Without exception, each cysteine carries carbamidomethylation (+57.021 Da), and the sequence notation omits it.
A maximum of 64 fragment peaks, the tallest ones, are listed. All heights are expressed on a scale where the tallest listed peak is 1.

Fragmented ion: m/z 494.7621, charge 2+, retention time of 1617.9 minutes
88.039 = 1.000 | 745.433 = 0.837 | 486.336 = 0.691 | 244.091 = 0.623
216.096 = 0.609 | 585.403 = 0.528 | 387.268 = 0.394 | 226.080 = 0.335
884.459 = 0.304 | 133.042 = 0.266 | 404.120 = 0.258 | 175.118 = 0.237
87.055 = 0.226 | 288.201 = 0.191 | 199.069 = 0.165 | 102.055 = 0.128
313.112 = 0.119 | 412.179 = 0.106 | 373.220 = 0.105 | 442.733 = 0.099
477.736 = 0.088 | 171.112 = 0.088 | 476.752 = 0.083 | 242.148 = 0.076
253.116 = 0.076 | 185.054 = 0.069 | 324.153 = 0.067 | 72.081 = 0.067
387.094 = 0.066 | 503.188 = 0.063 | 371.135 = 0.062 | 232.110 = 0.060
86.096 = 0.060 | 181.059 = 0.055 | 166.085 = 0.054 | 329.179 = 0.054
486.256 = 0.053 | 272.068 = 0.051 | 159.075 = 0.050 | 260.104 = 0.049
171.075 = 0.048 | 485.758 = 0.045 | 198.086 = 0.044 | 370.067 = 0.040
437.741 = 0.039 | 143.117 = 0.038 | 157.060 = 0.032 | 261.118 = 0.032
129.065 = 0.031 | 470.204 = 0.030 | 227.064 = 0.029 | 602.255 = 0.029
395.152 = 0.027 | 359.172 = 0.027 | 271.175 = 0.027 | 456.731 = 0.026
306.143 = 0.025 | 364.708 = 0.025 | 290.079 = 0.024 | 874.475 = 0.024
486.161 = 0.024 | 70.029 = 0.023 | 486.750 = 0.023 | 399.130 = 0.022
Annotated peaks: 72.08 (imm. V), 86.10 (imm. L/I), 87.06 (a1), 102.06 (imm. E), 133.04 (imm. C(cam)), 175.12 (y1), 216.10 (a2), 226.08 (b2-H2O), 227.06 (b2-NH3), 232.11 (internal CV-CO), 244.09 (b2), 260.10 (internal CV), 271.18 (y2-NH3), 272.07 (internal EC-H2O), 288.20 (y2), 290.08 (internal EC), 359.17 (internal CVV), 364.71 (y6-NH3^2), 373.22 (y6^2), 387.09 (b3-NH3), 387.27 (y3), 404.12 (b3), 437.74 (y7^2), 485.76 (prec-H2O^2), 486.16 (b4-NH3), 486.26 (prec-H2O^2 iso1), 486.34 (y4), 503.19 (b4), 585.40 (y5), 602.26 (b5), 745.43 (y6), 874.48 (y7)
ID: NECVVVIR
How sure: secure
Mods: only the fixed ones
Chemical formula: C41H73N13O13S
Error: -7.6 ppm
Share of listed intensity explained: 67%
Organism: Homo sapiens
Neutral mass: 987.510 Da

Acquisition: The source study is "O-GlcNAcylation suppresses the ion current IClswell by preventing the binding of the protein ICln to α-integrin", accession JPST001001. Sample species: Homo sapiens. Proteins were cut into peptides with trypsin. Mass spectrometer: Q Exactive.